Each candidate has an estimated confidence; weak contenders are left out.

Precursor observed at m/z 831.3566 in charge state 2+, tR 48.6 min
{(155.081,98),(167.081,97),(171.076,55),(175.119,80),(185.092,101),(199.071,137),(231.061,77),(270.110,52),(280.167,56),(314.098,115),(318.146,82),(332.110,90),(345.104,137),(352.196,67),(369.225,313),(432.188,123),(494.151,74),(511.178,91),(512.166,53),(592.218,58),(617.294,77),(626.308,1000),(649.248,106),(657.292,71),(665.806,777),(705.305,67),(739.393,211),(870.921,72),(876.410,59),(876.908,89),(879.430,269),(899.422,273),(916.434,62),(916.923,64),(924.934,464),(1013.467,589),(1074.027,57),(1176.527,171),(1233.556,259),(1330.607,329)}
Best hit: N[Deamidated]TDPGYNC[Carbamidomethyl]LPC[Carbamidomethyl]PPR (high, 98%)
Mods: deamidation on N1, carbamidomethylation on C8 and carbamidomethylation on C11
Chemical formula: C69H104N20O24S2
Matched intensity: 72%
Bond coverage: 9 of 13
Protein: Thrombospondin-1 (Thbs1, P35441)
Position in protein: 610-623
Taxon: Mus musculus
Precursor neutral mass: 1660.699 Da
Residues the ladder does not order: N1-D3, P10-C11
Assigned peaks:
ion	m/z
int PG	155.081
y1	175.119
b2-H2O	199.071
int DPG	270.110
b3-H2O	314.098
int PGY	318.146
b3	332.110
y3-NH3	352.196
y3	369.225
int PGYN	432.188
int PGYNC[Carbamidomethyl]	592.218
y5	626.308
b6	649.248
y11-NH3²⁺	657.292
y11²⁺	665.806
int PGYNC[Carbamidomethyl]L	705.305
y6	739.393
y7	899.422
y8	1013.467
y9	1176.527
y10	1233.556
y11	1330.607

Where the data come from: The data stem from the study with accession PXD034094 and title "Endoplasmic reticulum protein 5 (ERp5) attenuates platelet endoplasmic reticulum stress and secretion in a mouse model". The sample was obtained from Mus musculus. The study asks how loss of the intracellular protein disulphide isomerase ERp5 (Pdia6) affects platelet ER stress and secretion, using mice with a platelet-specific ERp5 knockout (Pf4Cre+/ERp5fl/fl) and wild-type controls. Platelet lysates and thrombin-activated releasates were profiled by label-free proteomics. Sample conditions: genotype: wild type; material: platelet releasate; treatment: thrombin 0.5 U/ml; time: 5 min; sex: male. Proteins were cut into peptides with trypsin. MS instrument: Q Exactive HF | fragmentation: HCD.